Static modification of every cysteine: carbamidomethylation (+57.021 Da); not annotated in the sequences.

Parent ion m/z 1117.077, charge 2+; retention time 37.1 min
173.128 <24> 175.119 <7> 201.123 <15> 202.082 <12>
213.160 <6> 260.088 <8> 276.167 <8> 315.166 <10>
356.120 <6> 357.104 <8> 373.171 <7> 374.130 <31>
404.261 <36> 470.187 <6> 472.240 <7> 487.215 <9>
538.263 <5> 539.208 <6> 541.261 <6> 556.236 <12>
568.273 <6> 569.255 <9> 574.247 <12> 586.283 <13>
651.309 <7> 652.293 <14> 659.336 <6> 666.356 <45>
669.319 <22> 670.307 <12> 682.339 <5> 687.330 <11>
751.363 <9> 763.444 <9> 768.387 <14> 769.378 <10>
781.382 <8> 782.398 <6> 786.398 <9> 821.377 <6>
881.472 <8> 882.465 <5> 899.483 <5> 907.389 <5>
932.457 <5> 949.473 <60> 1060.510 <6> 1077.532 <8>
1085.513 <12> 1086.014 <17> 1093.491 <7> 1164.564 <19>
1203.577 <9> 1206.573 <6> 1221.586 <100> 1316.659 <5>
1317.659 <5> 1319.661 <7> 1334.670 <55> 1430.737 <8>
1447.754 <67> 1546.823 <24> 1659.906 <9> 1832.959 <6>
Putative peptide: TVNSGDLVLLGSQPADFDRTK (99%)
Modifications: none
Elemental formula: C96H157N27O34
Calculated monoisotopic mass: 2232.1386 Da
Bonds covered: 13 of 20
Organism: Aliivibrio salmonicida
Observed mass: 2232.139 Da
Matched peaks: a2 = 173.128, b2 = 201.123, internal NS = 202.082, internal LV = 213.160, internal SGD = 260.088, b3 = 315.166, internal SGDL = 373.171, internal NSGD = 374.130, y3 = 404.261, b6-H2O = 556.236, b6 = 574.247, a7 = 659.336, y5 = 666.356, b7-H2O = 669.319, b7-NH3 = 670.307, b7 = 687.330, b8-H2O = 768.387, b8-NH3 = 769.378, y6 = 781.382, b8 = 786.398, b9-H2O = 881.472, b9-NH3 = 882.465, b9 = 899.483, y8 = 949.473, y9-NH3 = 1060.510, y9 = 1077.532, y10 = 1164.564, y11-H2O = 1203.577, y11 = 1221.586, y12-H2O = 1316.659, y12-H2O isotope = 1317.659, y12 = 1334.670, y13-NH3 = 1430.737, y13 = 1447.754, y14 = 1546.823, y15 = 1659.906

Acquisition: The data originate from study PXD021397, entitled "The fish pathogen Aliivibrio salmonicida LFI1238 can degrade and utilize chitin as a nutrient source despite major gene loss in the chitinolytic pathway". The sample was taken from Aliivibrio salmonicida LFI1238. Conditions of this sample: strain: LFI1238; medium: minimal medium with 1% beta-chitin as sole carbon source; time: mid-exponential phase. Digested with trypsin. Recorded with HCD fragmentation (instrument: Q Exactive).